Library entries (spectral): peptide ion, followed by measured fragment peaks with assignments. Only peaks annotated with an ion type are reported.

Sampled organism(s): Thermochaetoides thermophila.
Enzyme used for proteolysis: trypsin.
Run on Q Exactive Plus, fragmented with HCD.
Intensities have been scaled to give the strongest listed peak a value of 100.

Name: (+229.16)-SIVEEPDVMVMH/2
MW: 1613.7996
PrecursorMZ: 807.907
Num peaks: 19
104.053 11 Imm-M
110.071 23 Imm-H
156.076 87 y1
213.086 19 PD internal
230.170 29 tag ion
269.106 14 y2-H2O
287.116 43 y2
312.154 8 PDV internal
317.201 9 b1
386.184 8 y3
430.285 10 b2
529.353 21 b3
658.396 31 b4
759.448 9 a5
787.440 100 b5
999.517 84 b7
1098.585 50 b8
1229.625 39 b9
1328.696 23 b10
Match probability: 99%

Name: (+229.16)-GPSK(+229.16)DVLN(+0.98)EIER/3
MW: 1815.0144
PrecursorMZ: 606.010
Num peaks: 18
175.118 58 y1
230.170 44 tag ion
287.134 7 y2-NH3
287.190 7 b1
417.244 21 y3
472.283 71 b5++
521.817 25 b6++
546.287 85 y4
578.360 27 b7++
600.007 15 p-H2O+++
635.872 100 b8++
661.314 30 y5
700.394 61 b9++
756.936 18 b10++
765.421 19 y11++
774.398 11 y6
821.455 42 b11++
873.466 32 y7
Match probability: 99%

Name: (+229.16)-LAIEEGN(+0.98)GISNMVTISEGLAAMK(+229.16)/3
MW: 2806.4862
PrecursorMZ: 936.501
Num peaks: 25
230.170 17 tag ion
274.102 8 SEG internal
376.275 63 y1
414.290 9 b2
507.315 81 y2
527.374 23 b3
578.352 100 y3
649.389 92 y4
656.417 28 b4
762.473 25 y5
785.459 34 b5
819.494 73 y6
842.480 27 b6
948.537 25 y7
957.507 26 b7
1014.528 77 b8
1035.568 68 y8
1127.612 62 b9
1148.651 15 y9
1196.637 10 b10-H2O
1214.643 24 b10
1249.700 29 y10
1328.686 32 b11
1459.726 20 b12
1558.794 18 b13
Match probability: 99%

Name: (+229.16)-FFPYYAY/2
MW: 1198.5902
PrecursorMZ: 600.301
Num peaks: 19
120.080 3 Imm-F
136.075 100 Imm-Y
182.081 37 y1
230.170 7 tag ion
233.128 2 PY-CO internal
235.107 5 y2-H2O
253.117 15 y2
261.123 1 PY internal
349.242 5 a1
377.237 20 b1
496.311 6 a2
524.305 78 b2
621.359 12 b3
756.427 31 a4
784.421 99 b4
919.490 21 a5
947.484 20 b5
990.529 2 a6
1018.523 5 b6
Match probability: 99%